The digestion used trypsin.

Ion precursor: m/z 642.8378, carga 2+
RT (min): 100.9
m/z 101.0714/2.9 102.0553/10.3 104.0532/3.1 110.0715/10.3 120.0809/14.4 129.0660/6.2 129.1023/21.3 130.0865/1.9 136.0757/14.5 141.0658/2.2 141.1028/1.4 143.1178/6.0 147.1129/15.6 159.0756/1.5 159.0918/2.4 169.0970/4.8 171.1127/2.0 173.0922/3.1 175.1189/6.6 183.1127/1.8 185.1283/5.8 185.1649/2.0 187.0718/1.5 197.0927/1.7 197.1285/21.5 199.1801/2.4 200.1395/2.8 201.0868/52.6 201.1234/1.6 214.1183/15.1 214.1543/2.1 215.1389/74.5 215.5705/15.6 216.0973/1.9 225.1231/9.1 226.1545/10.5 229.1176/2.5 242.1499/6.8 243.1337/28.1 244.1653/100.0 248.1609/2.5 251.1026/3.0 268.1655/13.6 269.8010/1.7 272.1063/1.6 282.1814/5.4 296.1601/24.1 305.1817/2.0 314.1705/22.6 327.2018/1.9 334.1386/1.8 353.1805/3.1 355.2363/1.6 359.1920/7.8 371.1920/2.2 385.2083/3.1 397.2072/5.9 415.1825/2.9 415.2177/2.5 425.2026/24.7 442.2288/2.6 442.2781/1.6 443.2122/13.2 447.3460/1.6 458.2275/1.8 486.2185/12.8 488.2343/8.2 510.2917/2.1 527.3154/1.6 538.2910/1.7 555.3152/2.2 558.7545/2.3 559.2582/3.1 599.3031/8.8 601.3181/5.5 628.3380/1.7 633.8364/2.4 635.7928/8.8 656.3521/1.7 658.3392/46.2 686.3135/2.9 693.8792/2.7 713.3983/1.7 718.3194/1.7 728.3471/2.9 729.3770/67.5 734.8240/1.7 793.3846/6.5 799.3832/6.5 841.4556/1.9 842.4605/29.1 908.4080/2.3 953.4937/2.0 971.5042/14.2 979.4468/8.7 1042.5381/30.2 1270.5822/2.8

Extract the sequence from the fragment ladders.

The precursor at m/z 642.8378 with charge 2+ has a neutral mass of 1283.661 Da.

From a start of water plus a proton (19.018), the y ions read from the C-terminal end:
y1 147.1129: +128.0951 = K
y2 244.1653: +97.0524 = P
y3 359.1920: +115.0267 = D
y4 488.2343: +129.0423 = E
y5 601.3181: +113.0838 = L/I
y6 658.3392: +57.0211 = G
y7 729.3770: +71.0378 = A
y8 842.4605: +113.0835 = L/I
y9 971.5042: +129.0437 = E
y10 1042.5381: +71.0339 = A
From the last y ion to the whole peptide (MH+): 242.13 = tentatively E + L/I, or K + N, order unknown

From a start of one proton (1.007), the b ions read from the N-terminal end:
b2 243.1337: +242.1264 = tentatively E + L/I, or K + N, order unknown
b3 314.1705: +71.0368 = A
b4 443.2122: +129.0417 = E

Reading, N- to C-terminus: [gap 242.1264]AELAGLEDPK (unresolved stretches are given as masses). Any L could be I.

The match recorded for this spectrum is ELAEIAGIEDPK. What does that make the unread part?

- EL: calculated 242.127, observed 242.1264
Total: 1283.661 Da calculated, 1283.661 Da from the precursor.

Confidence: 0.99
Ion assignments:
* 101.0714 = internal-AG-CO
* 102.0553 = a1
* 129.0660 = internal-AG
* 129.1023 = y1-H2O
* 130.0865 = y1-NH3
* 143.1178 = internal-GI-CO
* 147.1129 = y1
* 171.1127 = internal-GI
* 173.0922 = internal-AE-CO
* 185.1283 = internal-LA
* 201.0868 = internal-AE
* 215.1389 = a2
* 225.1231 = b2-H2O
* 226.1545 = y2-H2O
* 242.1499 = internal-IAG
* 243.1337 = b2
* 244.1653 = y2
* 296.1601 = b3-H2O
* 314.1705 = b3
* 355.2363 = internal-IAGI
* 359.1920 = y3
* 371.1920 = internal-EIAG
* 385.2083 = internal-AEIA
* 415.1825 = internal-GIED
* 415.2177 = a4
* 425.2026 = b4-H2O
* 443.2122 = b4
* 488.2343 = y4
* 538.2910 = b5-H2O
* 601.3181 = y5
* 633.8364 = p-H2O 2+
* 658.3392 = y6
* 729.3770 = y7
* 842.4605 = y8
* 953.4937 = y9-H2O
* 971.5042 = y9
* 1042.5381 = y10